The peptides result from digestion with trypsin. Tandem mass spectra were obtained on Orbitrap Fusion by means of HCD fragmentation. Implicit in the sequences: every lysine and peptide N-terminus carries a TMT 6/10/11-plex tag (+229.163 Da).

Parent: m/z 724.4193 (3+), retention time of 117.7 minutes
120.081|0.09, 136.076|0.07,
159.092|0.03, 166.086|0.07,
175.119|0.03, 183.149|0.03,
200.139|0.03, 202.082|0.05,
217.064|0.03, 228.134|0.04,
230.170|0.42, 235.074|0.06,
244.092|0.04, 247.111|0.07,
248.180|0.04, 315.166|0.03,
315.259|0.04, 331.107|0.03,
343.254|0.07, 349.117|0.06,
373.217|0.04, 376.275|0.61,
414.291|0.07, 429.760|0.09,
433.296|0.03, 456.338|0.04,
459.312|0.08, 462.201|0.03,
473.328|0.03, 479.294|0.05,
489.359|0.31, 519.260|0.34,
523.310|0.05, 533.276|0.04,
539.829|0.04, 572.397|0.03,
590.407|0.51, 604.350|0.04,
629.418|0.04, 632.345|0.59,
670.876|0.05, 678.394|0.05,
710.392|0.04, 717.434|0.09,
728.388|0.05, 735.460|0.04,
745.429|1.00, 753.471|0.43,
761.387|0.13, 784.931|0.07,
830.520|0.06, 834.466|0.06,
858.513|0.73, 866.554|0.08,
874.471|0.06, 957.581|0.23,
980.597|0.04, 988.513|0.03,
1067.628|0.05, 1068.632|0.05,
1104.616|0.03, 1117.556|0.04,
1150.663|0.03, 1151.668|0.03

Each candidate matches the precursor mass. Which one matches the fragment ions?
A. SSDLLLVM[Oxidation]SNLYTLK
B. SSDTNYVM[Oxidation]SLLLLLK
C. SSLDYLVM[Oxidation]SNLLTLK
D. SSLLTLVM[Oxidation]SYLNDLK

A. b and y ions matched to peaks: 13 for A, 3 for B, 4 for C and 2 for D.

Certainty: 99%
Annotated peaks: 745.429 b_5+; 858.513 b_6+; 376.275 y_1+; 632.345 b_4+; 590.407 y_3+; 753.471 y_4+; 230.170 cleaved tag; 519.260 b_3+; 489.359 y_2+; 957.581 b_7+; 717.434 a_5+; 866.554 y_5+; 136.076 Imm-Y; 247.111 internal VM[Oxidation]; 349.117 internal M[Oxidation]SN; 830.520 a_6+; 235.074 internal M[Oxidation]S; 202.082 internal SN; 1068.632 y_7+ iso1; 1067.628 y_7+; 980.597 y_6+; 228.134 internal NL; 604.350 a_4+; 735.460 y_4-H2O+; 217.064 internal M[Oxidation]S-H2O; 1151.668 y_8-CH4SO+ iso1; 462.201 internal M[Oxidation]SNL; 1104.616 b_8+; 1150.663 y_8-CH4SO+; 572.397 y_3-H2O+; 315.166 internal SNL; 331.107 internal M[Oxidation]SN-H2O; 200.139 internal NL-CO